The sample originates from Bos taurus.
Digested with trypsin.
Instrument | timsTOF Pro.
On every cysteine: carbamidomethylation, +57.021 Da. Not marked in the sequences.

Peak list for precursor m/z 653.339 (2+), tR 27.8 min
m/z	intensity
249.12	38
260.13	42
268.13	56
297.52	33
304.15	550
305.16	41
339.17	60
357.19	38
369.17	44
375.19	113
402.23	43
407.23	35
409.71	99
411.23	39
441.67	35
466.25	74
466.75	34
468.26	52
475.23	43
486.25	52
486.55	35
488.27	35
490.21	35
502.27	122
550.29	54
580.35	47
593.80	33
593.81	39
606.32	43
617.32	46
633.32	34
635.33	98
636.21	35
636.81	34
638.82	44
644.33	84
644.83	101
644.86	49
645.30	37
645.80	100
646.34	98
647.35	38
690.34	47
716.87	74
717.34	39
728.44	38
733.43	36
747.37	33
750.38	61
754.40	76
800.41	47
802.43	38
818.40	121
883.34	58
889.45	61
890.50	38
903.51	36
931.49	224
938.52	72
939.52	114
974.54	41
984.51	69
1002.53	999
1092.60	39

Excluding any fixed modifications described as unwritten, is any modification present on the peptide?
Modified: yes (oxidation on M1).

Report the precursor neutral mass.
Applying (m/z − 1.00728) × 2 yields 1304.663 Da.

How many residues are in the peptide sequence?
Its length is 12 residues.

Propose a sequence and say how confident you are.
M(ox)QKEITALAPST
Reliability: 99%

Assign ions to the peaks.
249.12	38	n/a
260.13	42	n/a
268.13	56	n/a
297.52	33	n/a
304.15	550	y(3)
305.16	41	n/a
339.17	60	n/a
357.19	38	n/a
369.17	44	n/a
375.19	113	y(4)
402.23	43	n/a
407.23	35	n/a
409.71	99	b(7)²⁺
411.23	39	n/a
441.67	35	n/a
466.25	74	b(8)²⁺
466.75	34	n/a
468.26	52	n/a
475.23	43	n/a
486.25	52	n/a
486.55	35	n/a
488.27	35	y(5)
490.21	35	n/a
502.27	122	n/a
550.29	54	b(10)²⁺
580.35	47	n/a
593.80	33	n/a
593.81	39	b(11)²⁺
606.32	43	n/a
617.32	46	n/a
633.32	34	n/a
635.33	98	n/a
636.21	35	n/a
636.81	34	n/a
638.82	44	n/a
644.33	84	prec-H2O²⁺
644.83	101	prec-NH3²⁺
644.86	49	n/a
645.30	37	n/a
645.80	100	n/a
646.34	98	n/a
647.35	38	n/a
690.34	47	n/a
716.87	74	n/a
717.34	39	n/a
728.44	38	n/a
733.43	36	n/a
747.37	33	b(6)
750.38	61	n/a
754.40	76	b(7)-CH4SO
800.41	47	b(7)-H2O
802.43	38	n/a
818.40	121	b(7)
883.34	58	n/a
889.45	61	n/a
890.50	38	n/a
903.51	36	n/a
931.49	224	b(8)
938.52	72	n/a
939.52	114	n/a
974.54	41	a(9)
984.51	69	b(9)-H2O
1002.53	999	b(9)
1092.60	39	n/a

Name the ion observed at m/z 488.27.
You are looking at y(5) at m/z 488.27, which corresponds to the last 5 residues (LAPST), charge 1+.